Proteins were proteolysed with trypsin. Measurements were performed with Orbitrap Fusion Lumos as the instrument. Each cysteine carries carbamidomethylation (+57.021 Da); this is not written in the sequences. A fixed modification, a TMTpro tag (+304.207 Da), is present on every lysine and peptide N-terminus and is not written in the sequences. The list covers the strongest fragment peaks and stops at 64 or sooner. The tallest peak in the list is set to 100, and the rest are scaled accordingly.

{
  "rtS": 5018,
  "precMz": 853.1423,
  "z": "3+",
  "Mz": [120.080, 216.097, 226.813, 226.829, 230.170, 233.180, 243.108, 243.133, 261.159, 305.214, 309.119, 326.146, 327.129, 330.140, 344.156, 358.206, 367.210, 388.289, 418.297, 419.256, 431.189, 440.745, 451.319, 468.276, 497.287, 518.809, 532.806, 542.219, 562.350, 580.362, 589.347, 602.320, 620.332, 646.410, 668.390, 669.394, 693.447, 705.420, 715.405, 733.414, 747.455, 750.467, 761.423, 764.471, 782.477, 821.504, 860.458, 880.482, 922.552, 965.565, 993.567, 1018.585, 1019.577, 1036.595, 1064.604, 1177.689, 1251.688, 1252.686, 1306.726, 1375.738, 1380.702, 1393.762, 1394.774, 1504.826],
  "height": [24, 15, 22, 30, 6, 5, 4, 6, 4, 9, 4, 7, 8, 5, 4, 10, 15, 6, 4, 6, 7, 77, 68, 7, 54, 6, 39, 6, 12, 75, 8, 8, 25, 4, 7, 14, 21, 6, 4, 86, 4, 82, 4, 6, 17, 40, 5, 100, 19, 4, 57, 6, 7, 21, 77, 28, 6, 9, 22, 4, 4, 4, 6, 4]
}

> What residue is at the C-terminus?
That is lysine (K).

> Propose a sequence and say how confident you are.
NGGSLFLAIESQNTAGLEK [very strong, 99%]

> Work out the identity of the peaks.
120.080 imm(F) | 216.097 internal-SQ | 243.108 internal-QN | 243.133 internal-IE | 261.159 internal-LF | 305.214 whole tag | 326.146 internal-QNT-H2O | 330.140 internal-SQN | 344.156 internal-QNT | 419.256 b(1) | 431.189 internal-SQNT | 451.319 y(1) | 562.350 y(2)-H2O | 580.362 y(2) | 602.320 b(4)-H2O | 620.332 b(4) | 693.447 y(3) | 705.420 a(5) | 715.405 b(5)-H2O | 733.414 b(5) | 750.467 y(4) | 821.504 y(5) | 880.482 b(6) | 922.552 y(6) | 993.567 b(7) | 1018.585 y(7)-H2O | 1019.577 y(7)-NH3 | 1036.595 y(7) | 1064.604 b(8) | 1177.689 b(9) | 1251.688 y(9) | 1252.686 y(9) 13C | 1306.726 b(10) | 1393.762 b(11) | 1394.774 b(11) 13C

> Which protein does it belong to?
ABC-type transport system involved in gliding motility (gldG, Q6MP41), residues 289 to 307.

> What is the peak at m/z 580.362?
m/z 580.362 is identified as y(2), representing the last 2 residues (EK), charge 1+.

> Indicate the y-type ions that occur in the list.
y1, y2, y3, y4, y5, y6, y7 and y9.